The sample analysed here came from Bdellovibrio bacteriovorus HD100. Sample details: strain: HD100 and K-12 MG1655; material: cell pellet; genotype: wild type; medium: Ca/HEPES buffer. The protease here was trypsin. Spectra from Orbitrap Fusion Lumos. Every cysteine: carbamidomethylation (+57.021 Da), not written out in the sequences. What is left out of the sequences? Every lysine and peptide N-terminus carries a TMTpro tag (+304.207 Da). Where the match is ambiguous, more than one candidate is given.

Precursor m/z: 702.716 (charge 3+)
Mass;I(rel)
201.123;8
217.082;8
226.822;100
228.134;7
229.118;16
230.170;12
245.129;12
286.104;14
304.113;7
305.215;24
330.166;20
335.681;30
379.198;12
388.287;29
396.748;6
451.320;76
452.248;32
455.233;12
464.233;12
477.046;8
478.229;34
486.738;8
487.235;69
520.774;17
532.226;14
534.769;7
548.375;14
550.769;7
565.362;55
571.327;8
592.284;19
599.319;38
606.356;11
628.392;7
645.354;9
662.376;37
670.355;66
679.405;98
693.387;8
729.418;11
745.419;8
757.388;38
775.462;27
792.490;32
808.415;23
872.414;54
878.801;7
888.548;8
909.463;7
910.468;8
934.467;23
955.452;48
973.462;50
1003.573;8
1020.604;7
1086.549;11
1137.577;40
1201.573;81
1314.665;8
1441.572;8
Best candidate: M[Oxidation]FASDTIDILNNK (99%)
Modifications: oxidation on M1
Elemental formula: C80[13C]14H154N18[15N]4O29S
Cleavages seen: 12 of 12
Neutral mass: 2105.126 Da
Residues the ladder does not order: none
Ions assigned:
451.32  y1
565.36  y2
679.41  y3
792.49  y4
396.75  y4(2+)
1020.60  y6
452.25  b1
599.32  b2
670.36  b3
757.39  b4
872.41  b5
973.46  b6
1086.55  b7
1201.57  b8
1314.67  b9
662.38  y3-NH3
775.46  y4-NH3
888.55  y5-NH3
1003.57  y6-NH3
745.42  y11-H2O(2+)
606.36  b3-CH4SO
693.39  b4-CH4SO
808.42  b5-CH4SO
909.46  b6-CH4SO
955.45  b6-H2O
1137.58  b8-CH4SO
571.33  a2
201.12  int(ID-CO)
217.08  int(DT)
228.13  int(LN)
229.12  int(ID)
286.10  int(SDT-H2O)
304.11  int(SDT)
330.17  int(DTI)
305.22  cleaved tag
910.47  b6-CH4SO+i